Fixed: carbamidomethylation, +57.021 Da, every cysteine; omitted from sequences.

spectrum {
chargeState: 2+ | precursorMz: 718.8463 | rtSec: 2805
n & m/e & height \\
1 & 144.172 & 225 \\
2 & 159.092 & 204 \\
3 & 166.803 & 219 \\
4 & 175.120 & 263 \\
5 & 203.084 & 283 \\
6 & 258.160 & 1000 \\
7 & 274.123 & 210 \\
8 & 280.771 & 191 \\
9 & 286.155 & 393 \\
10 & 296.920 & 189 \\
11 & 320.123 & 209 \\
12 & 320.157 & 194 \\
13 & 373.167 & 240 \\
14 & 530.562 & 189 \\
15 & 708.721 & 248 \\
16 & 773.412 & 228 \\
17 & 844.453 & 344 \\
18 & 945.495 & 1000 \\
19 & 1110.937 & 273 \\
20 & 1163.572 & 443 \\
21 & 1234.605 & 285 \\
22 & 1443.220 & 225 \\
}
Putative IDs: {"MAASMTAEQLEVR": "99%"}
Modifications: none; Precursor error: -1.3 ppm; Matched intensity: 43%; Cleavages seen: 6 of 12; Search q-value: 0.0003; Protein match: NAD kinase (nadK, A0AAP4DH91); Taxon: Bacillus amyloliquefaciens; Measured neutral mass: 1435.678 Da
Assignments:
175.120  y1+
203.084  b2+
274.123  b3+
773.412  y6+
844.453  y7+
945.495  y8+
1163.572  y10+
1234.605  y11+

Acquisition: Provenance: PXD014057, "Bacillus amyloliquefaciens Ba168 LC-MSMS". The biological source of the sample is Bacillus amyloliquefaciens. Digested with trypsin. Instrument: Q Exactive.